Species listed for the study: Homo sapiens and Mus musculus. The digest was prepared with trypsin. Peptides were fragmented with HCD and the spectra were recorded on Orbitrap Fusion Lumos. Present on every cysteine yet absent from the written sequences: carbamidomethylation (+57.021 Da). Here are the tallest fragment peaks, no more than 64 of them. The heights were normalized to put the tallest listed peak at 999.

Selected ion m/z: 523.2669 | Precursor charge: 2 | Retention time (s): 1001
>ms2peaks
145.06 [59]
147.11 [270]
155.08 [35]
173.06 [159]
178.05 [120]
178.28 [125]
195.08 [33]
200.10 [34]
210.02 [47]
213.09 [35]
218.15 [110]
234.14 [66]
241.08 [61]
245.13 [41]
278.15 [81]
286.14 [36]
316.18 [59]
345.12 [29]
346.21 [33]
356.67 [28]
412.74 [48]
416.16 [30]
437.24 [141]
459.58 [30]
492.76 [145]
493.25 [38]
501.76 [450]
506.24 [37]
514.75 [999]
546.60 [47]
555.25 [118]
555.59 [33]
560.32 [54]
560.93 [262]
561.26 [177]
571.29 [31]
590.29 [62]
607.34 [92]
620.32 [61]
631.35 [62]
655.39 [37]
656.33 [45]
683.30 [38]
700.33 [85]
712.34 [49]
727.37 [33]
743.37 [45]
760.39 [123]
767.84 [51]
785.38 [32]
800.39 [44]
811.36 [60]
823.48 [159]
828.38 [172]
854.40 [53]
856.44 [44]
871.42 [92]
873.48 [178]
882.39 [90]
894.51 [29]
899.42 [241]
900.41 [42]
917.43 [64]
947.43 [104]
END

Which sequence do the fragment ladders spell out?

Precursor at m/z 523.2669 and 2+, hence neutral mass 1044.519 Da.

y series, read from the C-terminus, beginning at water plus a proton (19.018):
y1 147.11: +128.09 = K
y2 218.15: +71.04 = A
y3 346.21: +128.06 = Q
y5 631.35: +285.14 = a gap consistent with E + R, or V + W
y6 760.39: +129.04 = E
y7 873.48: +113.09 = L/I
Difference between MH+ and the last y ion: 172.05 = a gap consistent with D + G

b series read N-terminus first; origin at a proton (1.007):
b? 173.06: +172.05 = a gap consistent with D + G
b? 286.14: +113.08 = L/I
b? 571.29: +285.15 = a gap consistent with E + R, or V + W
b? 700.33: +129.04 = E
b? 828.38: +128.05 = Q
b? 899.42: +71.04 = A
From the last b ion to the whole peptide (MH+ - H2O): 128.10 = K

From b 571.29, y 631.35 and the neutral mass: 156.11 = R

The steps fix {172.05}LEREQAK, where a mass stands for residues that they leave open. L = Leu or Ile.

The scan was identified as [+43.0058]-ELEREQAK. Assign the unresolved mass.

172.05 Da is [+43.0058]-E, whose residues add up to 172.048.
Peptide mass: 1044.520 Da (calculated).

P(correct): 90%
Annotated peaks: 514.75: precursor-NH3++ | 147.11: y1 | 899.42: b7 | 873.48: y7 | 828.38: b6 | 173.06: b1 | 437.24: y7++ | 760.39: y6 | 218.15: y2 | 871.42: a7 | 882.39: b7-NH3 | 700.33: b5 | 631.35: y5 | 811.36: b6-NH3 | 316.18: y5++ | 145.06: a1 | 743.37: y6-NH3 | 800.39: a6 | 683.30: b5-NH3 | 286.14: b2 | 200.10: int QA | 346.21: y3 | 571.29: b4